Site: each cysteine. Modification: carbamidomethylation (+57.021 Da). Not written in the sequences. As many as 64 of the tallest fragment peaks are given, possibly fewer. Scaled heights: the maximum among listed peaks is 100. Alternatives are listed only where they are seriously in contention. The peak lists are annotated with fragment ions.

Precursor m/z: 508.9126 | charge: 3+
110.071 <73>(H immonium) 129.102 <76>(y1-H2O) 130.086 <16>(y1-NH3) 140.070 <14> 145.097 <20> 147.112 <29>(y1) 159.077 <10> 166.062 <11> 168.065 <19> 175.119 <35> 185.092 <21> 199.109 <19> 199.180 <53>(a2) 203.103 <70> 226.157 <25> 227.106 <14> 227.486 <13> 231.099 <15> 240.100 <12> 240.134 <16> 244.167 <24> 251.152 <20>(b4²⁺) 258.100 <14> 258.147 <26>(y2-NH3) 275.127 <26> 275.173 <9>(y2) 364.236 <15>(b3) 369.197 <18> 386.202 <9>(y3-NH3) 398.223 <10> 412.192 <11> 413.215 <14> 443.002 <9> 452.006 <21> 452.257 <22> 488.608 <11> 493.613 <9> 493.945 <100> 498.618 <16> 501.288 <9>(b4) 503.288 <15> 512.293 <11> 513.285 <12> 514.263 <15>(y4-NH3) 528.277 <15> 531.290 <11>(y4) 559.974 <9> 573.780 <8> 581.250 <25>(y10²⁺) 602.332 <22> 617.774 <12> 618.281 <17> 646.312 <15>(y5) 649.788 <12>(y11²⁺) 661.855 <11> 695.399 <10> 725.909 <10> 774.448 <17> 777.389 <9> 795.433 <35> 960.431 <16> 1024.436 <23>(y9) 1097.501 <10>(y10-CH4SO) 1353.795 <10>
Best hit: IIHHSGSM(ox)DQQQK (high, 99%)
Elemental formula: C62H101N21O22S; Monoisotopic mass: 1523.7151 Da; Matched intensity: 34%; Bond coverage: 7 of 12; Protein match: 1-phosphatidylinositol 4,5-bisphosphate phosphodiesterase delta-1 (PLCD1, P10895); Residues: 128-140; Species: Bos taurus; Precursor neutral mass: 1523.716 Da

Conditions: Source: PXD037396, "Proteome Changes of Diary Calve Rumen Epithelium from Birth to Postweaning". Species sampled: Bos taurus. Experimental condition: strain: Holstein; material: rumen epithelium. Cleaved with trypsin. Measured on Q Exactive HF (HCD).